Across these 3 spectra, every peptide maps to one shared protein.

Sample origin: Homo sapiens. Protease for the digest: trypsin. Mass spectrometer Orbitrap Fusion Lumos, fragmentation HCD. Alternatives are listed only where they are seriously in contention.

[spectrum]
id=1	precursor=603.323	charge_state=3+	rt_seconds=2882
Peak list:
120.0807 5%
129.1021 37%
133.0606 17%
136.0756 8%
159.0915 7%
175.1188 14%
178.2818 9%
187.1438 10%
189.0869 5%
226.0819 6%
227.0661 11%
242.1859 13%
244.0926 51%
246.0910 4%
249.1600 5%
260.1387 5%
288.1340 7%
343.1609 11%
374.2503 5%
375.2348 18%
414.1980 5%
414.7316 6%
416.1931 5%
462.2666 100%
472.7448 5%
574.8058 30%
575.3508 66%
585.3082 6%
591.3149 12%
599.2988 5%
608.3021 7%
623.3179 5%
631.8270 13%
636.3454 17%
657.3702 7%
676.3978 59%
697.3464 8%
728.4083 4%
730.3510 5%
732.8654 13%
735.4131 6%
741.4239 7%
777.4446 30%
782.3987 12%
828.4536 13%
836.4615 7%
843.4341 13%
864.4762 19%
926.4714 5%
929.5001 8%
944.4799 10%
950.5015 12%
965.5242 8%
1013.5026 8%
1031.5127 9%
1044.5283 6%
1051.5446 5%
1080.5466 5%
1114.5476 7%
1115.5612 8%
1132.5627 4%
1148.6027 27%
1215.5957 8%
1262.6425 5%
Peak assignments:
y1 175.12
y3 375.23
y4 462.27
y5 575.35
y6 676.40
y7 777.44
y8 864.48
y9 965.52
y10 1080.55
b2 242.19
b5 657.37
b6 728.41
b7 843.43
b8 944.48
b8^2+ 472.74
b9 1031.51
b10 1132.56
b8-H2O 926.47
b9-H2O 1013.50
b10-H2O 1114.55
b11-H2O 1215.60
b11-H2O^2+ 608.30
TS internal 189.09
TW-CO internal 260.14
TW internal 288.13
TWQ internal 416.19
Imm-W 159.09
Ranking:
1. IKTWQADTSTTLSSIR | 0.98

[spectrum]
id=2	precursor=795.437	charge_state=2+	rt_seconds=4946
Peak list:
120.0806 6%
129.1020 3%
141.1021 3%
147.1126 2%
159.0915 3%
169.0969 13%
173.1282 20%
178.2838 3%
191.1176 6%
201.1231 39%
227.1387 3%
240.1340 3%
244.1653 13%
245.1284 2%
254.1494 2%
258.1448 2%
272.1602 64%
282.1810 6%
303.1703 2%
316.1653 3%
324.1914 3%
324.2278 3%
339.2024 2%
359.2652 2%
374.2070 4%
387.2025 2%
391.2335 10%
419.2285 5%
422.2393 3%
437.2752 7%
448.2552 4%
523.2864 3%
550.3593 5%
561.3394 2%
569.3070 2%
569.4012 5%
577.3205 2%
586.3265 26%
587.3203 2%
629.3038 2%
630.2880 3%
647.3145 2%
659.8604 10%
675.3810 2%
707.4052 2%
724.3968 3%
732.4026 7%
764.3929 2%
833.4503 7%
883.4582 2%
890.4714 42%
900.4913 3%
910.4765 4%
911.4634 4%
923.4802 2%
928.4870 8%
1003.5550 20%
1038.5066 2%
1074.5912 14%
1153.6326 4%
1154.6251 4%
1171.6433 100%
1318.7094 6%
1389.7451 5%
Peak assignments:
y1 147.11
y2 244.17
y3 391.23
y4 448.26
y5 561.34
y6 675.38
y7 732.40
y8 833.45
y9 890.47
y10 1003.56
y11 1074.59
y12 1171.64
y12^2+ 586.33
y13 1318.71
y13^2+ 659.86
y14 1389.75
b2 201.12
b3 272.16
b4 419.23
b6 587.32
y1-H2O 129.10
y2-NH3 227.14
y3-NH3 374.21
y12-H2O 1153.63
y12-NH3 1154.63
y12-H2O^2+ 577.32
b3-H2O 254.15
b6-H2O 569.31
a2 173.13
PA-CO internal 141.10
PA internal 169.10
FP internal 245.13
PAI internal 282.18
AFP internal 316.17
PAIG internal 339.20
AFPA internal 387.20
Imm-F 120.08
Ranking:
1. SIAFPAIGTGNLGFPK | 0.99

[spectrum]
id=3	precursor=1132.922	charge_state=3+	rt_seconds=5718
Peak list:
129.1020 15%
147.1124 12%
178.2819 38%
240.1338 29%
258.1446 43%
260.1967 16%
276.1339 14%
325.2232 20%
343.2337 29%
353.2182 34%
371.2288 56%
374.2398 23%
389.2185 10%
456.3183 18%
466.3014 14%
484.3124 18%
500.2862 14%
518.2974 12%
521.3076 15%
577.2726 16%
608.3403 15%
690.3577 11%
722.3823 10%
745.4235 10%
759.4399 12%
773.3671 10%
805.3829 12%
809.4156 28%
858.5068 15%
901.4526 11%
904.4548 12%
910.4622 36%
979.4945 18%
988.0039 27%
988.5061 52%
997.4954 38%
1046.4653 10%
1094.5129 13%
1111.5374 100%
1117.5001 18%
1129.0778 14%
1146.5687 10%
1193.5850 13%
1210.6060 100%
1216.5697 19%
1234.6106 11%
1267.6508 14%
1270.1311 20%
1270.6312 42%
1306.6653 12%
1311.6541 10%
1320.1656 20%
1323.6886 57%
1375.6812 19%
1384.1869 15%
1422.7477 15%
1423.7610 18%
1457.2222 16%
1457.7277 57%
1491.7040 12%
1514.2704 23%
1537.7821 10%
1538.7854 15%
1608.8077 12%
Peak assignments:
y1 147.11
y2 260.20
y3 374.24
y4 521.31
y5 608.34
y6 722.38
y7 809.42
y8 910.46
y9 997.50
y10 1111.54
y11 1210.61
y12 1323.69
y13 1422.75
y14 1537.78
y15 1608.81
y23^2+ 1234.61
y24^2+ 1270.13
y27^2+ 1457.22
b3 258.14
b4 371.23
b5 484.31
b7 759.44
b8 858.51
b19^2+ 988.00
y1-H2O 129.10
y10-NH3 1094.51
y11-NH3 1193.59
y12-NH3 1306.67
b3-H2O 240.13
b4-H2O 353.22
b5-H2O 466.30
a4 343.23
a5 456.32
FQ internal 276.13
IFQ internal 389.22
b19^2+ M+1 988.51
y24^2+ M+1 1270.63
y13 M+1 1423.76
y14 M+1 1538.79
Ranking:
1. IGSIIFQVASGDITKEEADVIVNSTSNSFNLK | 0.99

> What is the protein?
Protein mono-ADP-ribosyltransferase PARP14 (PARP14, Q460N5).